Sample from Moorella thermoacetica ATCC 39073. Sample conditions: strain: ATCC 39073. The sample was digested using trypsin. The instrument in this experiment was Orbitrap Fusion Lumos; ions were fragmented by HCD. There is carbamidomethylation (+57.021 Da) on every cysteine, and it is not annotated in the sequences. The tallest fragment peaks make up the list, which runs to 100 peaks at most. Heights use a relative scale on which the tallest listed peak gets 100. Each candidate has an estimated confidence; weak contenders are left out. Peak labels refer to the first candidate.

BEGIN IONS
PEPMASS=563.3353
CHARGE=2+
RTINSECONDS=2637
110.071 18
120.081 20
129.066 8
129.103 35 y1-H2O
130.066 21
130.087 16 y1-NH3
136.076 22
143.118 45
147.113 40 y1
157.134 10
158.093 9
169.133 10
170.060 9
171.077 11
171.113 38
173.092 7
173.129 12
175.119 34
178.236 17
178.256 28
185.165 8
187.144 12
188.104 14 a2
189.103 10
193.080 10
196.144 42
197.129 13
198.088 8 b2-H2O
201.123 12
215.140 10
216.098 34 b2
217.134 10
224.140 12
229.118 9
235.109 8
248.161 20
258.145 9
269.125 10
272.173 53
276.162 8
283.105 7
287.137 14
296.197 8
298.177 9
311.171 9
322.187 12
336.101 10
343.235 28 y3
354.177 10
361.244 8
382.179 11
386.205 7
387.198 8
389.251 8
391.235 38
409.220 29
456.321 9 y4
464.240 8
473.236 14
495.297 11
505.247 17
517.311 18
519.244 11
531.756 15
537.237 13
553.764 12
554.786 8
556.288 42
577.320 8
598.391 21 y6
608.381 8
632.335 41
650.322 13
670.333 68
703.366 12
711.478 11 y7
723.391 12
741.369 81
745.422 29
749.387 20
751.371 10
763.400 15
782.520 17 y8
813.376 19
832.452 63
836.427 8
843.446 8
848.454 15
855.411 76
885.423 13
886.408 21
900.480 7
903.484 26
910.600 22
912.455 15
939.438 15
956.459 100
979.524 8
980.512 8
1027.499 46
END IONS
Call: NTGAAIAALPVK
P(correct): 90%
Not ruled out: none
Precursor error: +0.6 ppm; Explained intensity: 12%; Bond coverage: 7 of 11; Taxon: Moorella thermoacetica; Measured neutral mass: 1124.656 Da; Residues whose order the peaks leave open: N1-T2, G3-A4, P10-V11
Probable co-eluting peptide: VATNANFSFR (2+, m/z 563.79): b2 171.113, y1 175.119, y2 322.187, b4 386.205, y3 409.220, y4 556.288, y5 670.333, y6 741.369, y7 855.411, y8 956.459, y9 1027.499